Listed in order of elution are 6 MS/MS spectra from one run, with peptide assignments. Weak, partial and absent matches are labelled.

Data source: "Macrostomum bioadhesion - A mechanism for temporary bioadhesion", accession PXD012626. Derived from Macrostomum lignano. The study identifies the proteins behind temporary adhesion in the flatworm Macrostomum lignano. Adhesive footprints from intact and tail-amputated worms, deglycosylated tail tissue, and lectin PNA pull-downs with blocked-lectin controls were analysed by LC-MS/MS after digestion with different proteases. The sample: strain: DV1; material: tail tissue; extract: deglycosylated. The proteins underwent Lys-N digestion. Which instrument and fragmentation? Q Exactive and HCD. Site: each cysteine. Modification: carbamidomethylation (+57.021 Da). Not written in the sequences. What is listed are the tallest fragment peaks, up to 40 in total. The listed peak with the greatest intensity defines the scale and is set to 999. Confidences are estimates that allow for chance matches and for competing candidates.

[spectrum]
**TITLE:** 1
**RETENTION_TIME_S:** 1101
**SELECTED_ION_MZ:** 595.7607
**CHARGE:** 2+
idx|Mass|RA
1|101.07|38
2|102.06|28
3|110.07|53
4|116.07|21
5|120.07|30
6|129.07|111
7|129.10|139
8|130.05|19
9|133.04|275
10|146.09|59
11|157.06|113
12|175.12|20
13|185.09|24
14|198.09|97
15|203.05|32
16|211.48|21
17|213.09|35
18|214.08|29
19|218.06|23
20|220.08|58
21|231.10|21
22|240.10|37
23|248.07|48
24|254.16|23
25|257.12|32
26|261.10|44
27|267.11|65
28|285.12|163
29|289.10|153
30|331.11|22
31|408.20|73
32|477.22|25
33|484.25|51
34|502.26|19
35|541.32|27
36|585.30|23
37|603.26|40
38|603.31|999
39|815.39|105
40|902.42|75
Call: AGCSPDPRTET
ID confidence: 0.99
Peak labels: 120.07 is y1 +T, 603.31 is y5, 815.39 is y7 +PD, 408.20 is y7 2+, 902.42 is y8 +S, 129.07 is b2 +AG, 289.10 is b3 +C, 102.06 is y1-H2O, 231.10 is y2-H2O, 585.30 is y5-H2O, 101.07 is a2, 261.10 is a3, 185.09 is internal-SP, 213.09 is internal-PD, 218.06 is internal-GC, 220.08 is internal-CS-CO, 248.07 is internal-CS, 254.16 is internal-PR, 484.25 is internal-PRTE, 133.04 is immonium C(cam)

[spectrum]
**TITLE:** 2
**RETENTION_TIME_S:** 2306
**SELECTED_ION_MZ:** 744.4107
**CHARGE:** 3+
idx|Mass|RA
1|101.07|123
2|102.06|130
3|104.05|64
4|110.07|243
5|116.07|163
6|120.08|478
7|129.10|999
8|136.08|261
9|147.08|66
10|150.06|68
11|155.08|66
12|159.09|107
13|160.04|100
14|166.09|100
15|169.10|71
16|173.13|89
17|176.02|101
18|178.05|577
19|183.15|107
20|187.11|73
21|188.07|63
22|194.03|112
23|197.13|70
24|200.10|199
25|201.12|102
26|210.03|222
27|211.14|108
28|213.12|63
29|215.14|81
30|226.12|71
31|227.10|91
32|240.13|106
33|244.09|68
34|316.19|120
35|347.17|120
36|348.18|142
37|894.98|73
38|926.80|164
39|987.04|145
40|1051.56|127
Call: KEALAASTNRGRDLIGVQSLM isolated at M+1
ID confidence: 0.60
Close rivals: other (prob. 0.40)
Peak labels: 150.06 is y1 +M, 894.98 is y17 2+, 987.04 is y19 2+ +AL, 1051.56 is y20 2+ +E, 240.13 is b2-H2O, 213.12 is b4-NH3 2+, 101.07 is immonium Q, 102.06 is immonium E, 104.05 is immonium M

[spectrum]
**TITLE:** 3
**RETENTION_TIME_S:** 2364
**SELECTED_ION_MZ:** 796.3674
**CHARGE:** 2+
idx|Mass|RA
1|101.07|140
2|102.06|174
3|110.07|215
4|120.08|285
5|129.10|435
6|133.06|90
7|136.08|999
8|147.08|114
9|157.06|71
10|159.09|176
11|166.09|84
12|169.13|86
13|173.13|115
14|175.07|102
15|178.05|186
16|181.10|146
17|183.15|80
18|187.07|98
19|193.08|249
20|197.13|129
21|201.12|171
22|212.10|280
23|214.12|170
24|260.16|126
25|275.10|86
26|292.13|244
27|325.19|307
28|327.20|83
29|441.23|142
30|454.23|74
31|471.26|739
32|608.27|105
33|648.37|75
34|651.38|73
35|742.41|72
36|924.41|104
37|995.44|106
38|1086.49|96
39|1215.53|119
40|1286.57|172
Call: YQTLQHDAEEALSS
ID confidence: 0.90
Peak labels: 193.08 is y2 +SS, 292.13 is b2 +YQ, 1086.49 is b9, 1215.53 is b10 +E, 608.27 is b10 2+, 1286.57 is b11 +A, 175.07 is y2-H2O, 275.10 is b2-NH3, 471.26 is internal-QTLQ, 101.07 is immonium Q, 102.06 is immonium E, 110.07 is immonium H, 136.08 is immonium Y

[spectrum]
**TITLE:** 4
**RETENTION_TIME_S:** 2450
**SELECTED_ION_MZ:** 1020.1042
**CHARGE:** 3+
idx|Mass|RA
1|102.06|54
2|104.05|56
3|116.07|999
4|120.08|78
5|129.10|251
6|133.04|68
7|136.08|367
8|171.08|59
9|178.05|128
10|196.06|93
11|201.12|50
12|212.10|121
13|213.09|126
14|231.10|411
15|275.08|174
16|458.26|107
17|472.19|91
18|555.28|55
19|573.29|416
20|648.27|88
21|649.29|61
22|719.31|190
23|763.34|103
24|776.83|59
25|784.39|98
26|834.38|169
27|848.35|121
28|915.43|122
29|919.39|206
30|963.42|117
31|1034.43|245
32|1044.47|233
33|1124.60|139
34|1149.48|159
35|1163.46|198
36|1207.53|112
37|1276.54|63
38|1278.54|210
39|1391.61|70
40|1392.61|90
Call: KSLEDPNMEYANCNLEDAEANRDFDP isolated at M+1
ID confidence: 0.99
Peak labels: 116.07 is y1 +P, 231.10 is y2 +D, 649.29 is y5 +RDF, 763.34 is y6 +N, 834.38 is y7 +A, 963.42 is y8 +E, 1149.48 is y10 +DA, 1391.61 is y12 +LE, 458.26 is b4, 573.29 is b5 +D, 784.39 is b7 +PN, 915.43 is b8 +M, 1044.47 is b9 +E, 1207.53 is b10 +Y, 1392.61 is b12 +AN, 776.83 is b13 2+ +C, 213.09 is y2-H2O, 555.28 is b5-H2O, 201.12 is internal-SL, 212.10 is internal-PN, 275.08 is internal-NC, 472.19 is internal-PNME, 102.06 is immonium E, 104.05 is immonium M, 120.08 is immonium F, 133.04 is immonium C(cam), 136.08 is immonium Y

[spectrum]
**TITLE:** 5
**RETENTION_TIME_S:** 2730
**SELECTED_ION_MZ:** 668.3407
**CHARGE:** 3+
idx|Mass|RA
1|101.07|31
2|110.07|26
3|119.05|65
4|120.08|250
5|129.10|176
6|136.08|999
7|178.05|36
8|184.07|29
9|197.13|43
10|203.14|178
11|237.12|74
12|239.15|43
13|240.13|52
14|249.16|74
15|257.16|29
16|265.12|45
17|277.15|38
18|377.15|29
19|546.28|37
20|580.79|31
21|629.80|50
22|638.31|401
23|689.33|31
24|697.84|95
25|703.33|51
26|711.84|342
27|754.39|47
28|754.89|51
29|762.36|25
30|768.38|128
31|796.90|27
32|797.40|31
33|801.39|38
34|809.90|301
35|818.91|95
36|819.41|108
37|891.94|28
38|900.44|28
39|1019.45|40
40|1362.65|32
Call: KQYQGGREVNDFITYLA isolated at M+1
ID confidence: 0.90
Peak labels: 203.14 is y2 +LA, 257.16 is b2 +KQ, 580.79 is b10 2+, 638.31 is b11 2+ +D, 711.84 is b12 2+ +F, 768.38 is b13 2+ +I, 818.91 is b14 2+ +T, 900.44 is b15 2+ +Y, 239.15 is b2-H2O, 240.13 is b2-NH3, 120.08 is b2-H2O 2+, 629.80 is b11-NH3 2+, 703.33 is b12-NH3 2+, 809.90 is b14-H2O 2+, 237.12 is internal-TY-CO, 249.16 is internal-YL-CO, 265.12 is internal-TY, 277.15 is internal-YL, 377.15 is internal-NDF, 101.07 is immonium Q, 136.08 is immonium Y, 819.41 is b14 2+ isotope

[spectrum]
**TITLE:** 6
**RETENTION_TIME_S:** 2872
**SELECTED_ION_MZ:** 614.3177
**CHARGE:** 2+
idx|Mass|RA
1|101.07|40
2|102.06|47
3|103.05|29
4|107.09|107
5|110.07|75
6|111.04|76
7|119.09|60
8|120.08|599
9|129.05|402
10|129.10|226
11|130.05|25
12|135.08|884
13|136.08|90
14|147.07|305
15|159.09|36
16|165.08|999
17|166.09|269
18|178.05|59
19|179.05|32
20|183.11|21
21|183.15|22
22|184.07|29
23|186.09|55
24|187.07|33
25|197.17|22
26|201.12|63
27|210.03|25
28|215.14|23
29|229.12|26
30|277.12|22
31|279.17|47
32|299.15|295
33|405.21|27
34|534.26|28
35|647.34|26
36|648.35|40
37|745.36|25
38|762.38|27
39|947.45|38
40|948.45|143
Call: KFEELNADLF isolated at M+2
ID confidence: 0.80
Close rivals: other (prob. 0.20)
Peak labels: 166.09 is y1 +F, 279.17 is y2 +L, 405.21 is b3 +KFE, 534.26 is b4 +E, 647.34 is b5 +L, 947.45 is b8 +NAD, 102.06 is immonium E, 120.08 is immonium F, 648.35 is b5 isotope, 948.45 is b8 isotope